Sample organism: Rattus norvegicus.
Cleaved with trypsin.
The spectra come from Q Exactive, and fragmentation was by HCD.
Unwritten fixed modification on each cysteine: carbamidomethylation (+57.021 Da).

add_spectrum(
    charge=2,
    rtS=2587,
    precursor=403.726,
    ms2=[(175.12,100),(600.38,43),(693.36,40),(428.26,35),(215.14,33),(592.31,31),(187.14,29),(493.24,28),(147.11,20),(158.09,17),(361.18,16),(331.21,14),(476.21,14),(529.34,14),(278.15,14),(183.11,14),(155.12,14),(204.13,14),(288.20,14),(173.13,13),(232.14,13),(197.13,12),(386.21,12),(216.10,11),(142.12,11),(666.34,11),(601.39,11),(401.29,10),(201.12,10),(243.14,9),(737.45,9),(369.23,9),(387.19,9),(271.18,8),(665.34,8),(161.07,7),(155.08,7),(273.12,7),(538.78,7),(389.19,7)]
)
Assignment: ITVSQMK, probability 98%
Mods: none | Elemental formula: C34H63N9O11S | Calculated monoisotopic mass: 805.4368 Da | Share of listed intensity explained: 30% | Backbone bonds with an ion: 5 of 6 | Protein: Ferric-chelate reductase 1 (Frrs1, A0A8I6A9S0) | Residues the ladder does not order: S4-Q5
Marked peaks: y1 at 147.11, a2 at 187.14, b2-H2O at 197.13, b2 at 215.14, y2 at 278.15, y3-NH3 at 389.19, y4 at 493.24, y5 at 592.31, y6 at 693.36